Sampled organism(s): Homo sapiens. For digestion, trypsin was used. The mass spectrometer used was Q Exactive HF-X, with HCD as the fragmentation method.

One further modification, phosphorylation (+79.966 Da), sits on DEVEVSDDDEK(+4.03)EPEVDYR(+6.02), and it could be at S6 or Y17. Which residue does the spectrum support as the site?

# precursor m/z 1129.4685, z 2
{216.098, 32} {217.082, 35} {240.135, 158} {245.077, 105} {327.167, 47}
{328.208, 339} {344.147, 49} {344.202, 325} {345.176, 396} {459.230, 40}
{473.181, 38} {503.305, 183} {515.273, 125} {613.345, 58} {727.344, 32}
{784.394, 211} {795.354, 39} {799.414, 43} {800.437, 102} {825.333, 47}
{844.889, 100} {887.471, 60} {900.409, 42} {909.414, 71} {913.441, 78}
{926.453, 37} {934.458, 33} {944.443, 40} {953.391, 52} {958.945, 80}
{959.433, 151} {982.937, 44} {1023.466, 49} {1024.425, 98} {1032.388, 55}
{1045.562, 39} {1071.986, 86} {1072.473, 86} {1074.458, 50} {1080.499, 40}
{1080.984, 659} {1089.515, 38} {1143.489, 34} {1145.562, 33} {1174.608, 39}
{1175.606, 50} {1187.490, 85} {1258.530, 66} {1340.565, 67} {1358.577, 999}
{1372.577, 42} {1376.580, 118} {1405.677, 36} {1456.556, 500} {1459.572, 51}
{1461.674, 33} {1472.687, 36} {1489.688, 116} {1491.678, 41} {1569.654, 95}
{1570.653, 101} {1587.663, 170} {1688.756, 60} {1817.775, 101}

Fits S6, not Y17: y2 at 344.202, y6 at 784.394 and y7 at 913.441. Modification site S6, peptide DEVEVS(+79.97)DDDEK(+4.03)EPEVDYR(+6.02).

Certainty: 0.99
Interpreted peaks:
ion	m/z
a2	217.082
b2	245.077
b3	344.147
y2	344.202
y3	459.230
b4	473.181
y6	784.394
y7	913.441
y8	1045.562
precursor-H3PO4^2+	1080.499
y9	1174.608
y9 iso1	1175.606
b12-H3PO4	1376.580
b12-H2O	1456.556